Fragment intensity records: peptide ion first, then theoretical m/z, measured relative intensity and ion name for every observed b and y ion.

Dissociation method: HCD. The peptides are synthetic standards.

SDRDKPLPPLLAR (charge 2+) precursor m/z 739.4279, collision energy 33
    175.119[40.0] (y(1))
    203.066[2.0] (b(2))
    246.156[4.0] (y(2))
    333.719[2.0] (y(6) 2+)
    359.167[17.0] (b(3))
    359.240[2.0] (y(3))
    455.243[3.0] (b(8) 2+)
    474.194[42.0] (b(4))
    502.834[3.0] (y(9) 2+)
    503.769[3.0] (b(9) 2+)
    560.311[10.0] (b(10) 2+)
    569.377[2.0] (y(5))
    602.289[15.0] (b(5))
    616.854[12.0] (b(11) 2+)
    638.398[100.0] (y(11) 2+)
    652.372[6.0] (b(12) 2+)
    666.430[30.0] (y(6))
    695.912[3.0] (y(12) 2+)
    779.514[3.0] (y(7))
    812.426[16.0] (b(7))
    876.567[60.0] (y(8))
    909.479[2.0] (b(8))
    1004.661[36.0] (y(9))
    1119.688[19.0] (y(10))
    1232.700[3.0] (b(11))
    1303.737[11.0] (b(12))

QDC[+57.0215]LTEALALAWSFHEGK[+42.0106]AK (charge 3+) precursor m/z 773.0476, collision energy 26
    147.113[6.0] (y(1))
    244.093[25.0] (b(2))
    404.123[15.0] (b(3))
    566.283[36.0] (y(9) 2+)
    574.320[8.0] (y(5))
    601.801[30.0] (y(10) 2+)
    658.343[22.0] (y(11) 2+)
    693.862[47.0] (y(12) 2+)
    711.378[10.0] (y(6))
    750.404[30.0] (y(13) 2+)
    785.922[55.0] (y(14) 2+)
    850.444[63.0] (y(15) 2+)
    858.447[8.0] (y(7))
    900.968[100.0] (y(16) 2+)
    945.479[34.0] (y(8))
    957.510[40.0] (y(17) 2+)
    1037.525[25.0] (y(18) 2+)
    1095.038[17.0] (y(19) 2+)
    1131.558[43.0] (y(9))
    1202.595[37.0] (y(10))
    1386.716[7.0] (y(12))

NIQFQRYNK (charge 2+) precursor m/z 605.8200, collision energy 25
    147.113[16.0] (y(1))
    228.134[45.0] (b(2))
    261.156[15.0] (y(2))
    356.193[37.0] (b(3))
    424.219[4.0] (y(3))
    492.257[74.0] (y(7) 2+)
    503.261[5.0] (b(4))
    548.799[26.0] (y(8) 2+)
    580.320[17.0] (y(4))
    708.379[22.0] (y(5))
    787.421[6.0] (b(6))
    855.447[62.0] (y(6))
    950.484[18.0] (b(7))
    983.506[100.0] (y(7))
    1064.527[22.0] (b(8))

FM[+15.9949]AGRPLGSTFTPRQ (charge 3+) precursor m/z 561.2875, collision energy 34
    147.076[5.0] (y(1))
    295.111[10.0] (b(2))
    400.230[14.0] (y(3))
    501.278[13.0] (y(4))
    552.296[3.0] (y(10) 2+)
    630.346[12.0] (y(11) 2+)
    648.346[13.0] (y(5))
    658.857[18.0] (y(12) 2+)
    694.376[100.0] (y(13) 2+)
    749.394[4.0] (y(6))
    767.893[19.0] (y(14) 2+)
    768.393[13.0] (b(14) 2+)
    836.426[2.0] (y(7))
    893.448[5.0] (y(8))
    1006.532[1.0] (y(9))
    1034.509[1.0] (b(10))
    1103.584[7.0] (y(10))

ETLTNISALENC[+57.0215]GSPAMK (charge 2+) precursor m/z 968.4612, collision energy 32
    147.113[7.0] (y(1))
    231.098[11.0] (b(2))
    278.153[14.0] (y(2))
    344.182[6.0] (b(3))
    445.229[6.0] (b(4))
    446.243[69.0] (y(4))
    533.275[9.0] (y(5))
    559.272[8.0] (b(5))
    590.297[17.0] (y(6))
    672.356[7.0] (b(6))
    750.327[16.0] (y(7))
    864.370[26.0] (y(8))
    993.413[30.0] (y(9))
    1106.497[35.0] (y(10))
    1177.534[35.0] (y(11))
    1264.566[100.0] (y(12))
    1377.650[18.0] (y(13))
    1491.693[15.0] (y(14))
    1592.741[7.0] (y(15))

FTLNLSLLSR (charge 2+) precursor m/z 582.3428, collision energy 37
    175.119[18.0] (y(1))
    249.123[31.0] (b(2))
    262.151[14.0] (y(2))
    362.207[1.0] (b(3))
    375.235[17.0] (y(3))
    476.250[4.0] (b(4))
    488.319[24.0] (y(4))
    575.351[88.0] (y(5))
    589.334[2.0] (b(5))
    688.435[54.0] (y(6))
    802.478[100.0] (y(7))
    915.562[79.0] (y(8))
    1016.610[17.0] (y(9))

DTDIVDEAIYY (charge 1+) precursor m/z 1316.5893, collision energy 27
    217.082[2.0] (b(2))
    332.109[18.0] (b(3))
    345.145[4.0] (y(2))
    445.193[35.0] (b(4))
    544.261[28.0] (b(5))
    659.288[9.0] (b(6))
    788.331[27.0] (b(7))
    859.368[100.0] (b(8))
    972.452[21.0] (b(9))
    1135.515[3.0] (b(10))

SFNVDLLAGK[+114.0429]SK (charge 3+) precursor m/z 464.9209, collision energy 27
    147.113[2.0] (y(1))
    234.145[7.0] (y(2))
    235.108[9.0] (b(2))
    238.645[1.0] (y(3) 2+)
    267.156[2.0] (y(4) 2+)
    302.674[12.0] (y(5) 2+)
    349.151[6.0] (b(3))
    359.216[3.0] (y(6) 2+)
    448.219[5.0] (b(4))
    476.283[10.0] (y(3))
    522.806[3.0] (y(9) 2+)
    533.304[59.0] (y(4))
    563.246[17.0] (b(5))
    579.828[2.0] (y(10) 2+)
    604.341[100.0] (y(5))
    676.330[28.0] (b(6))
    717.425[18.0] (y(6))
    789.414[7.0] (b(7))
    830.509[5.0] (y(7))
    945.536[15.0] (y(8))

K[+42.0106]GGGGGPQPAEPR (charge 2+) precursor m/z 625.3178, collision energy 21
    175.119[2.0] (y(1))
    228.134[13.0] (b(2))
    272.172[87.0] (y(2))
    285.156[8.0] (b(3))
    342.177[9.0] (b(4))
    399.199[9.0] (b(5))
    401.214[17.0] (y(3))
    456.220[15.0] (b(6))
    472.251[4.0] (y(4))
    511.754[4.0] (y(11) 2+)
    553.273[2.0] (b(7))
    569.304[100.0] (y(5))
    681.331[71.0] (b(8))
    697.363[1.0] (y(6))
    778.384[1.0] (b(9))
    794.416[20.0] (y(7))
    849.421[15.0] (b(10))
    851.437[14.0] (y(8))
    908.458[12.0] (y(9))
    965.480[9.0] (y(10))
    978.464[67.0] (b(11))
    1022.501[16.0] (y(11))
    1079.523[10.0] (y(12))